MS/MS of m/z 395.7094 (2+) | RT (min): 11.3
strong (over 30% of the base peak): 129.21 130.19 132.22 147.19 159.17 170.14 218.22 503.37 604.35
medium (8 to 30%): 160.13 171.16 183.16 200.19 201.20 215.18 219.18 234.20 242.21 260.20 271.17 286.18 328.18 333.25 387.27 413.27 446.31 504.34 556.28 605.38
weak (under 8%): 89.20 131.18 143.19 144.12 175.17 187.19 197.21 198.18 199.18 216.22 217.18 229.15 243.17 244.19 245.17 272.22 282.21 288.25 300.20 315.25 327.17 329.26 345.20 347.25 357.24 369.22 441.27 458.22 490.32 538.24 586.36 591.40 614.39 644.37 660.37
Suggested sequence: WTGIDAK
Estimated probability: 99%
Modified residues: none
Error: +2.7 ppm
Intensity explained: 49%
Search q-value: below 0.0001
Species: Nitrosopumilus maritimus
Neutral mass: 789.404 Da
Identified fragments:
129.21 → y1-H2O
130.19 → y1-NH3
147.19 → y1
200.19 → y2-H2O
218.22 → y2
260.20 → a2
271.17 → b2-NH3
288.25 → b2
315.25 → y3-H2O
327.17 → b3-H2O
328.18 → b3-NH3
333.25 → y3
345.20 → b3
446.31 → y4
458.22 → b4
503.37 → y5
504.34 → y5+i
586.36 → y6-H2O
604.35 → y6
605.38 → y6+i
644.37 → b6

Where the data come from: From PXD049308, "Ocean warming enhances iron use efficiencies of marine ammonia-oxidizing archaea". The sample was taken from Nitrosopumilus maritimus SCM1. Sample conditions: strain: SCM1; material: whole cells; medium: trace metal clean medium with 1 mM ammonia. Proteolysis: trypsin. The instrument used was Orbitrap Fusion. The fragment scans are low resolution (about ±0.5 m/z).